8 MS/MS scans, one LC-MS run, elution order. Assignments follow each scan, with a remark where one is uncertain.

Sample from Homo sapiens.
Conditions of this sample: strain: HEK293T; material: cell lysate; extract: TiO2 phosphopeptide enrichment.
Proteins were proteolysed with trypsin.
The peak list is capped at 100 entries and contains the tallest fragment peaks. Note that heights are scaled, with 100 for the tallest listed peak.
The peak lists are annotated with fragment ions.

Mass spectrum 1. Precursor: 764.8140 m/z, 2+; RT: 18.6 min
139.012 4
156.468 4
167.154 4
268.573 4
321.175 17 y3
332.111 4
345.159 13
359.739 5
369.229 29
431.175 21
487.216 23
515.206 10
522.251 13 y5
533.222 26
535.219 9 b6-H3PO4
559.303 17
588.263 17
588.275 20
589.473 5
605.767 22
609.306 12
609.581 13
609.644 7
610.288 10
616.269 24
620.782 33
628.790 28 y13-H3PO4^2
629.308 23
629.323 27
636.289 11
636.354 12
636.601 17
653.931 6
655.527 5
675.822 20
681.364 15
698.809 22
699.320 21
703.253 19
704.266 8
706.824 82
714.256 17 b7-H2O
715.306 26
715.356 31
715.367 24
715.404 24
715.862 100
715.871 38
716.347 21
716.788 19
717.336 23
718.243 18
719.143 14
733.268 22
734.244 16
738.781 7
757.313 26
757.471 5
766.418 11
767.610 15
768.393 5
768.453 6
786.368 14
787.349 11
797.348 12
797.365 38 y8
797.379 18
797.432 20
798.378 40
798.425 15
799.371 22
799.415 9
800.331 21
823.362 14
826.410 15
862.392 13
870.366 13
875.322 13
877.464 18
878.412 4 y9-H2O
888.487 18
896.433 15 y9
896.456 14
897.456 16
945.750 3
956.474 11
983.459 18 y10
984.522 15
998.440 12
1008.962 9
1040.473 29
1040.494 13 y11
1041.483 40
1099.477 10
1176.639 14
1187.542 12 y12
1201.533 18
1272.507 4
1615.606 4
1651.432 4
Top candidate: SSS(ph)FGSVSTSSNSSK
Reliability: 0.40
Could also be: S(ph)SSFGSVSTSSNSSK (0.40); SS(ph)SFGSVSTSSNSSK (0.10)
Localization is not certain.
Species: Homo sapiens

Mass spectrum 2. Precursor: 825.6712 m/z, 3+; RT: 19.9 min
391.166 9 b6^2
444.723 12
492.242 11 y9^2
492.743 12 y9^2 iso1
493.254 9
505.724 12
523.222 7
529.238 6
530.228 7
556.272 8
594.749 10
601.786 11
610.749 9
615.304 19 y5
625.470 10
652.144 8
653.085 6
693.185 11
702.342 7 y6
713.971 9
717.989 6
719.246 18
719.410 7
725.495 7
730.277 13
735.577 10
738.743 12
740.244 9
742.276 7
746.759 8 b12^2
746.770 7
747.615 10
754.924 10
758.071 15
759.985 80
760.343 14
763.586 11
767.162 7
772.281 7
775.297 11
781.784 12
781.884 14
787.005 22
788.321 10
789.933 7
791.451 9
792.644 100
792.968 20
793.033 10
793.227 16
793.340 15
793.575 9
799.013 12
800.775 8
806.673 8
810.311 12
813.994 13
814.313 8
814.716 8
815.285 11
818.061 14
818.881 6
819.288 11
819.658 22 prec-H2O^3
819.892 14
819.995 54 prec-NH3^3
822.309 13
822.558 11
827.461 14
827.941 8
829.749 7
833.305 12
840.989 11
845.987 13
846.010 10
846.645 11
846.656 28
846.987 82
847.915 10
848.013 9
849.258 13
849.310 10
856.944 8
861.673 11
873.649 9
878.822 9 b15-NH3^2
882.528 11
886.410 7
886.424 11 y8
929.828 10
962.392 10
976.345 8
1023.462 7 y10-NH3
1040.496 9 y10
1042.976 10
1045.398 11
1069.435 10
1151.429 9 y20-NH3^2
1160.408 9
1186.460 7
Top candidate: RTEARS(ph)S(ph)DEENGPPSSPDLDR
Reliability: 0.45
Could also be: RT(ph)EARSS(ph)DEENGPPSSPDLDR (0.25); RT(ph)EARS(ph)SDEENGPPSSPDLDR (0.15)
Localization is not certain.
Species: Homo sapiens

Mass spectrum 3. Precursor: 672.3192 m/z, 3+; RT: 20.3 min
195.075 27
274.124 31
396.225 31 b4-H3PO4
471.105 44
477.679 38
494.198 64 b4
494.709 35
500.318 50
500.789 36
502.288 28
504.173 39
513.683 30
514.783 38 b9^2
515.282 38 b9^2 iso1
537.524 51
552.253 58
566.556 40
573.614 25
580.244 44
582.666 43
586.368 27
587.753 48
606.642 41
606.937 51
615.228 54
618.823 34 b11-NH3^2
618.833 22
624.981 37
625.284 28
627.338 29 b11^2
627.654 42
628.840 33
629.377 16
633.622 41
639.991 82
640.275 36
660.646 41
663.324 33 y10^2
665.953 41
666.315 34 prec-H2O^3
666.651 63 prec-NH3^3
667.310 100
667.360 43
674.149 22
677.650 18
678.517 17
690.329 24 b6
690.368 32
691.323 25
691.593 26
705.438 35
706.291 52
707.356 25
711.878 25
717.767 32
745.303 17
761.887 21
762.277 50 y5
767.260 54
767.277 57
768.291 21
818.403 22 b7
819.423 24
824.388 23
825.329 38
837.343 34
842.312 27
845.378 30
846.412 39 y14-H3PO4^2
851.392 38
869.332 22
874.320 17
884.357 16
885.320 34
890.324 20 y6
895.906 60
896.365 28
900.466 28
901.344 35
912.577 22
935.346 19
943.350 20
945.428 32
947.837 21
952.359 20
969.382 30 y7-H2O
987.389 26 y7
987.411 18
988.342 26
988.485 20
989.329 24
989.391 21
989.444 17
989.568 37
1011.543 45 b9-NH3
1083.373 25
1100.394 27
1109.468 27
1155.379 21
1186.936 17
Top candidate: KPTS(ph)PVKPIPQNTEY(ph)R
Reliability: 0.70
Could also be: KPT(ph)SPVKPIPQNTEY(ph)R (0.20)
Localization is not certain.
Species: Homo sapiens

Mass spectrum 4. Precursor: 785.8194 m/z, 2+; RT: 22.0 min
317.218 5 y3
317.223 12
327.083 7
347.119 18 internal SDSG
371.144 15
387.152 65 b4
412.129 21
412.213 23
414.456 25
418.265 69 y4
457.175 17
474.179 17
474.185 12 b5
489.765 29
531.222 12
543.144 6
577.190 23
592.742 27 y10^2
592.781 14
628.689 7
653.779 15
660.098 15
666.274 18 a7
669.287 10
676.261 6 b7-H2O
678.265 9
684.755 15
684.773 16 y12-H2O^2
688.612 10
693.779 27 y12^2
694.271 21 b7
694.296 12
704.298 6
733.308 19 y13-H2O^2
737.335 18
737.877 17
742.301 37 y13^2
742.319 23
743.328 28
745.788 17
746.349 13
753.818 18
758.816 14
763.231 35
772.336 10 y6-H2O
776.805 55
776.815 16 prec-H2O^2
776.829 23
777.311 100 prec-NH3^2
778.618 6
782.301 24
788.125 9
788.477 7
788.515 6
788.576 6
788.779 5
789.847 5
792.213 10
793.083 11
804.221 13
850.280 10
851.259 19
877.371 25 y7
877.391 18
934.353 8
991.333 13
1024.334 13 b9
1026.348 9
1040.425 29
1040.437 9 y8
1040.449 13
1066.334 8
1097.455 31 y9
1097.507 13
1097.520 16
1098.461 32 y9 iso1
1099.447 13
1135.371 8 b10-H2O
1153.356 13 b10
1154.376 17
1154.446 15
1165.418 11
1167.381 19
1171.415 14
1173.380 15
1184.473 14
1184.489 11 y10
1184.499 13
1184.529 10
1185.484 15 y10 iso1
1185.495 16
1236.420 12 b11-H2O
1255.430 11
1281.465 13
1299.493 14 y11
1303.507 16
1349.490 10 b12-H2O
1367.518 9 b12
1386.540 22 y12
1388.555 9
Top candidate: SPSDSGYSY(ph)ETIGK
Reliability: 0.99
Molecular formula: C64H96N15O29P
Precursor error: +0.4 ppm
Species: Homo sapiens

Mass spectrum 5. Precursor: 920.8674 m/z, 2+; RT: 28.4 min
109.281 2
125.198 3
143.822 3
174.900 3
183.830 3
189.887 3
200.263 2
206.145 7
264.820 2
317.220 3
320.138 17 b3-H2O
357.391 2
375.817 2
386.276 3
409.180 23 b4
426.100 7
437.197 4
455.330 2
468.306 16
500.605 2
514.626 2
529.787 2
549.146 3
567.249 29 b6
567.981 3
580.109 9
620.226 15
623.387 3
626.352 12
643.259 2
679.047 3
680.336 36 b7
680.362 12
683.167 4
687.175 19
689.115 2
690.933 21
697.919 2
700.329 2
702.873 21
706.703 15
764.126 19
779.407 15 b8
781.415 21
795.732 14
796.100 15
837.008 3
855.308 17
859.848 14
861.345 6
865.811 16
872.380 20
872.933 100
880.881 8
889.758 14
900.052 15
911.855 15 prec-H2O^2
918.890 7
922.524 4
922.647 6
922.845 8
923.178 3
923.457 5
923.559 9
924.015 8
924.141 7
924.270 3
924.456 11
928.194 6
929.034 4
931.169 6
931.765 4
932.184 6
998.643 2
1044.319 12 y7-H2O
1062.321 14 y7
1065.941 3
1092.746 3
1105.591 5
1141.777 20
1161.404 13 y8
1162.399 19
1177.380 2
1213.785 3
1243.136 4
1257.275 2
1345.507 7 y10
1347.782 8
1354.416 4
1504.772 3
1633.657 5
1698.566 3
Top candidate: HAEASAIVEY(ph)AY(ph)NDK
Reliability: 0.90
Molecular formula: C74H111N19O32P2
Precursor error: +4.6 ppm
Species: Homo sapiens

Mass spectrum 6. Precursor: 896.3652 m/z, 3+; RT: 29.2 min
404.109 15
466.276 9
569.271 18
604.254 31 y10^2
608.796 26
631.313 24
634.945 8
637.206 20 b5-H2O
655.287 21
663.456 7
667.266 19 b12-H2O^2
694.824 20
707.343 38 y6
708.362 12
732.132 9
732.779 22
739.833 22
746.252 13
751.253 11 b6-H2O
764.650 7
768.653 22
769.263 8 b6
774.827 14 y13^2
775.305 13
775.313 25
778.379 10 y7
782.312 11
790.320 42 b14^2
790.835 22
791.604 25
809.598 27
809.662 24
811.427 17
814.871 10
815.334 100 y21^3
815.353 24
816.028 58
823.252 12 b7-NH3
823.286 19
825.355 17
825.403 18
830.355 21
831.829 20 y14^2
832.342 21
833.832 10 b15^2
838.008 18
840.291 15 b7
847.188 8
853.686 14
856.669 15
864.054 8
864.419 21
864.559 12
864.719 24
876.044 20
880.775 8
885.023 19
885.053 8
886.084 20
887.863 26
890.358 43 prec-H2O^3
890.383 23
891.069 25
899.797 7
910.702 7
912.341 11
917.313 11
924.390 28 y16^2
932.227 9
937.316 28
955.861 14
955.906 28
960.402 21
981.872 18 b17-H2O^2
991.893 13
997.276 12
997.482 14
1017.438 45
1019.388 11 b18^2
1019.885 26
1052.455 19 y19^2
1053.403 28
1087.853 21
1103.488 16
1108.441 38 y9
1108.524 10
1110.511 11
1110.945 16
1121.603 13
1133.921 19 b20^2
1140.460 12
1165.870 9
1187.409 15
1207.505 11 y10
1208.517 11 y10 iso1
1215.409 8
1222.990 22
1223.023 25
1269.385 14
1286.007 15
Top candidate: ENPY(ph)ANAGKNPDEVSY(ph)AGDNFVR
Reliability: 0.99
Molecular formula: C109H161N31O45P2
Precursor error: -0.0 ppm
Species: Homo sapiens

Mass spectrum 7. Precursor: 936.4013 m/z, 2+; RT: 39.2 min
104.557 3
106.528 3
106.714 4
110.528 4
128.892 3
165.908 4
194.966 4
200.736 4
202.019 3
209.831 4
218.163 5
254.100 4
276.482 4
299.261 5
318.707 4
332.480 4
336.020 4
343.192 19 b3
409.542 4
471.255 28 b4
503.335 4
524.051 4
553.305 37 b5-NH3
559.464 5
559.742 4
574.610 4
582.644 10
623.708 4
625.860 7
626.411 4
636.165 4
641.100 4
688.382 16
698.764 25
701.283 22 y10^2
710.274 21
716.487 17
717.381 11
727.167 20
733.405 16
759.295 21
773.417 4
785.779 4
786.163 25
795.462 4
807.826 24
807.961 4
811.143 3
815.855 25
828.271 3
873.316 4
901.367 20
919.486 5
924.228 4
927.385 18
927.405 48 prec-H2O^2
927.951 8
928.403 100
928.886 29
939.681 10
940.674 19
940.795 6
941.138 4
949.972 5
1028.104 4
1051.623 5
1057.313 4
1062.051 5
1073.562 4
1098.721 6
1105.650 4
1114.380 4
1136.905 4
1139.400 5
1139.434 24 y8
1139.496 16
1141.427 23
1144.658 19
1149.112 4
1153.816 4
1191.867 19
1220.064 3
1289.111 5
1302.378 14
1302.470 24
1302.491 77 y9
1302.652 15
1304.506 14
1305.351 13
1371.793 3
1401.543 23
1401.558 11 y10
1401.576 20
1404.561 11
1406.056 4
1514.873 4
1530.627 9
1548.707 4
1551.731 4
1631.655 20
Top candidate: QITQVYGFY(ph)DEC(cam)LR
Reliability: 0.75

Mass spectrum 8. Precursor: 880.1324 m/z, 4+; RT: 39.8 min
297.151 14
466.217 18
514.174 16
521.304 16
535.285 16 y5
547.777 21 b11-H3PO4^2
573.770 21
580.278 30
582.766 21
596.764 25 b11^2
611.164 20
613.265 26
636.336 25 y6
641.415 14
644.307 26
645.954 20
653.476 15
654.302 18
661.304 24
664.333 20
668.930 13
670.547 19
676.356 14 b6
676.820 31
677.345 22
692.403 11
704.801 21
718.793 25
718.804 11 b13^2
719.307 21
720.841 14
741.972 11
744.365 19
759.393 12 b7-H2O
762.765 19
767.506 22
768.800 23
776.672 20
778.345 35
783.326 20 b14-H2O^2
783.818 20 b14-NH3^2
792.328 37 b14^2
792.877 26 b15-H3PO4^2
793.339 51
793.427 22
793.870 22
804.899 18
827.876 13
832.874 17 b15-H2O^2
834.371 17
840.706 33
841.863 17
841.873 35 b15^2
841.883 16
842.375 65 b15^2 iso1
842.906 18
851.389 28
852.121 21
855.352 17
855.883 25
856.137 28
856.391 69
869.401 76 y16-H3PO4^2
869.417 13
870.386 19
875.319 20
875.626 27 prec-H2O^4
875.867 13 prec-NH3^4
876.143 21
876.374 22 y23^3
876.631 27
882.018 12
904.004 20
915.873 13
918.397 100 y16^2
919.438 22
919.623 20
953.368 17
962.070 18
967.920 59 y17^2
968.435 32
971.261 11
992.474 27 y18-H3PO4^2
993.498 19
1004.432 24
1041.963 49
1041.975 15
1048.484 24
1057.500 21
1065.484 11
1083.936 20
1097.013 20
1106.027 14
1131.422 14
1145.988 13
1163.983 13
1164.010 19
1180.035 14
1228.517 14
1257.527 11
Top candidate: VKAS(ph)PITNDGEDEFVPS(ph)DGLDKDEYTFSPGK
Reliability: 0.65
Could also be: VKAS(ph)PITNDGEDEFVPSDGLDKDEY(ph)TFSPGK (0.15)
Localization is not certain.
Species: Homo sapiens